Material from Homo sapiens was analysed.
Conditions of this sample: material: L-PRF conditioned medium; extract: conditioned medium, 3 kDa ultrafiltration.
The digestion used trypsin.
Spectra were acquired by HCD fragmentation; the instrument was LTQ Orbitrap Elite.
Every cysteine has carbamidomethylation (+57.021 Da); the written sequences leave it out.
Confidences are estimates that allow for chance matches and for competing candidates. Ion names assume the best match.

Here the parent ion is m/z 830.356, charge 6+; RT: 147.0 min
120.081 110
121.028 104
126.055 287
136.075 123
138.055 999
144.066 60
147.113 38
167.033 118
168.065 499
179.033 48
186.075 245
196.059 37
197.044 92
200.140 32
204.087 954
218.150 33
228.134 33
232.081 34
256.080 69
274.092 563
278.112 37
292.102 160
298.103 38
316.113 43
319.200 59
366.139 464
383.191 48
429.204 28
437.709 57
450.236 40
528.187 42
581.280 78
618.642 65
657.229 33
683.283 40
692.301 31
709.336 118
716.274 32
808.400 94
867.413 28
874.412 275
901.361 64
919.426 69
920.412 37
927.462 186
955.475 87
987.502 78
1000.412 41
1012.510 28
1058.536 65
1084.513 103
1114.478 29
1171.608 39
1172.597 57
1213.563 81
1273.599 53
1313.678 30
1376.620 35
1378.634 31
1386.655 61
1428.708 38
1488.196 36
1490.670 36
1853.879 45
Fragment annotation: 120.081: immonium F, 136.075: immonium Y, 138.055: HexNAc fragment, 144.066: HexNAc fragment, 168.065: HexNAc-2H2O, 186.075: HexNAc-H2O, 200.140: a2+, 204.087: HexNAc, 228.134: b2+, 274.092: NeuAc-H2O, 292.102: NeuAc, 366.139: HexHexNAc, 383.191: DGIP internal, 429.204: y8-NH3++, 437.709: y8++, 528.187: Hex2HexNAc, 618.642: y18+++, 657.229: HexHexNAcNeuAc, 874.412: y8+, 919.426: b9+, 927.462: y18++, 987.502: y9+, 1012.510: y20++, 1058.536: y10+, 1114.478: b11-NH3+, 1171.608: y11+, 1313.678: y13+, 1386.655: Y0++, 1428.708: y14+, 1488.196: Y1++, 1853.879: y18+
Matches:
1. N[Glycan:HexNAc4Hex5NeuAc2]ISDGFDGIPDNVDAALALPAHSYSGR (confidence 90%)
Formula: C204H318N40O103; Share of listed intensity explained: 72%; Cleavages seen: 9 of 26; From protein: Vitronectin (VTN, P04004); Location: 242-268; Protein's organism: Homo sapiens; Observed mass: 4976.092 Da; Residues whose order the peaks leave open: N1-I2, S3-D7, G8-I9, P10-V13, P20-R27